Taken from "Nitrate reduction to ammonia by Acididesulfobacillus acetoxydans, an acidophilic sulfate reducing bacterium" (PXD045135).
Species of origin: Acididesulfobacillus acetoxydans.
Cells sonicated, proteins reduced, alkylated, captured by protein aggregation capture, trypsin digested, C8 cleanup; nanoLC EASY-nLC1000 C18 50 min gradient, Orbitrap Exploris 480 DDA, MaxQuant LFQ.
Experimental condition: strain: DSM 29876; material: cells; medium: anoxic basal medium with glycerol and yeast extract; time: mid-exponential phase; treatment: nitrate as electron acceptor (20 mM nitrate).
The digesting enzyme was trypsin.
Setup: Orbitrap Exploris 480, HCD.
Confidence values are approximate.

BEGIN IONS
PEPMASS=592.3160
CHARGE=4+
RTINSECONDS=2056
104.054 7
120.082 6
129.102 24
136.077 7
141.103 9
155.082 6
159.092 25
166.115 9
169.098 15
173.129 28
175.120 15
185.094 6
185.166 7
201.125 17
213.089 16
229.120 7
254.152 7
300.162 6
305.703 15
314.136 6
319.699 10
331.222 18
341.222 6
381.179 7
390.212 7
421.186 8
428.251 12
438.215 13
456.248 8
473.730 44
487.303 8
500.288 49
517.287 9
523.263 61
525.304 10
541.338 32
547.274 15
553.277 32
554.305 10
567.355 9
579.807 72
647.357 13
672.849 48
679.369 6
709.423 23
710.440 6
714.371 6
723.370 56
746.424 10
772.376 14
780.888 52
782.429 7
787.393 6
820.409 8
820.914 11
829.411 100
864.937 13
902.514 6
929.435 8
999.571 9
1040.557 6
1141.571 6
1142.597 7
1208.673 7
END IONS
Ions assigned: 141.103 is int. AP-CO | 159.092 is immonium W | 166.115 is y2(2+) | 169.098 is int. AP | 175.120 is y1 | 185.094 is int. PD-CO | 201.125 is int. DL-CO | 213.089 is int. PD | 229.120 is int. DL | 314.136 is int. PDT | 319.699 is b6(2+) | 331.222 is y2 | 381.179 is int. PAPD | 428.251 is int. KDLA | 438.215 is y7(2+) | 473.730 is y8(2+) | 500.288 is int. TWLV | 517.287 is y4 | 523.263 is y9(2+) | 541.338 is b5 | 553.277 is y14(3+) | 579.807 is y10(2+) | 672.849 is y11(2+) | 709.423 is b7 | 714.371 is y12-H2O(2+) | 723.370 is y12(2+) | 746.424 is b14(2+) | 772.376 is y13-NH3(2+) | 780.888 is y13(2+) | 820.409 is y14-H2O(2+) | 820.914 is y14-H2O(2+) iso1 | 829.411 is y14(2+) | 864.937 is y15(2+) | 929.435 is y8-NH3 | 1141.571 is y10-NH3
Peptide candidates:
1. LKDLAPAPDTWLVAWGDADRR	98%
Chemical formula: C107H164N30O31; Error: +7.2 ppm; Cleavages seen: 13 of 20; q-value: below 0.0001; Protein match: Exonuclease (DEACI_1594, A0A8S0W895)
Looks chimeric with: ALPGVVLIMDR (2+, m/z 592.35): 421.186 is y3 | 647.357 is y5 | 902.514 is y8 | 999.571 is y9